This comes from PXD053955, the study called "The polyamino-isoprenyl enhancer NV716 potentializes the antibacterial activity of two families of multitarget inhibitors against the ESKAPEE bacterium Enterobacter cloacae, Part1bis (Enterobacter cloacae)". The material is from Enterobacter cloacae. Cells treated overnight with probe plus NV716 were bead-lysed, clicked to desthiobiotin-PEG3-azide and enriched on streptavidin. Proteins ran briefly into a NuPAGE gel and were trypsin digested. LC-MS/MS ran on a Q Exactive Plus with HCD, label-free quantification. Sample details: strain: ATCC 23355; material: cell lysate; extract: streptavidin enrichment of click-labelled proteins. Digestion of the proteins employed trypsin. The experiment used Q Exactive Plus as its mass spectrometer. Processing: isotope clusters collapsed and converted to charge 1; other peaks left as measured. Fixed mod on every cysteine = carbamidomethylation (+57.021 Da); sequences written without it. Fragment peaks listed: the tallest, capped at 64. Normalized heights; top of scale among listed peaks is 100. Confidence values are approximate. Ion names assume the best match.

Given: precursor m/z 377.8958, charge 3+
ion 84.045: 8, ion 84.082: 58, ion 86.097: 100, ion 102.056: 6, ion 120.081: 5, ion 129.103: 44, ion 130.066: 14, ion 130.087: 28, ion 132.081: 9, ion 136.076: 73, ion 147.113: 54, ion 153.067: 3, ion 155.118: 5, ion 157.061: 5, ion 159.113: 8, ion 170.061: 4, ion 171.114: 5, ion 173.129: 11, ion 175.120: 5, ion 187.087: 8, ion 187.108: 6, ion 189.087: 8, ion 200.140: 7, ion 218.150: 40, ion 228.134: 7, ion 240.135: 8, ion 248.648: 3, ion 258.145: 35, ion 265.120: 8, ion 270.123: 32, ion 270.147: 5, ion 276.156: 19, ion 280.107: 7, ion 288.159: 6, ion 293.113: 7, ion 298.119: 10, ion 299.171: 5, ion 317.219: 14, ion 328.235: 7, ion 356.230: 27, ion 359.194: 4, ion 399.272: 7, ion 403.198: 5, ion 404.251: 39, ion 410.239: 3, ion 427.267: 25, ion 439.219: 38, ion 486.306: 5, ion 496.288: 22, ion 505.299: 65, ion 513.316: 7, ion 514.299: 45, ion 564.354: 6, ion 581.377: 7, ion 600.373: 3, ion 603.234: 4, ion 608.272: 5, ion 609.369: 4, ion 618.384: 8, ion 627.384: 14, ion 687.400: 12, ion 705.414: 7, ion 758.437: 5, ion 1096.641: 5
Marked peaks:
ion	m/z
y1	147.113
y2	218.150
y3	317.219
y3 2+	159.113
y4	404.251
y5	505.299
y6	618.384
y7	705.414
b4	356.230
b5	427.267
b6	514.299
b7	627.384
y1-H2O	129.103
y1-NH3	130.087
y2-H2O	200.140
y6-H2O	600.373
y7-H2O	687.400
y8-H2O	758.437
b3-NH3	240.135
b5-NH3	410.239
b6-H2O	496.288
b6-H2O 2+	248.648
b7-H2O	609.369
a4	328.235
a5	399.272
a6	486.306
int. AV	171.114
int. SV	187.108
int. TS	189.087
int. GAV	228.134
int. VAS	258.145
int. GAVA	299.171
int. TSVA	359.194
K-NH3 immonium	84.082
L/I immonium	86.097
Assignment: KGAVASLTSVAK (prob. 99%)
Calculated mass: 1130.6659 Da; Precursor mass error: -0.3 ppm; Intensity explained: 69%; Bonds covered: 8 of 11; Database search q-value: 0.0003; Neutral mass: 1130.666 Da; Stretches of unproven order: K1-V4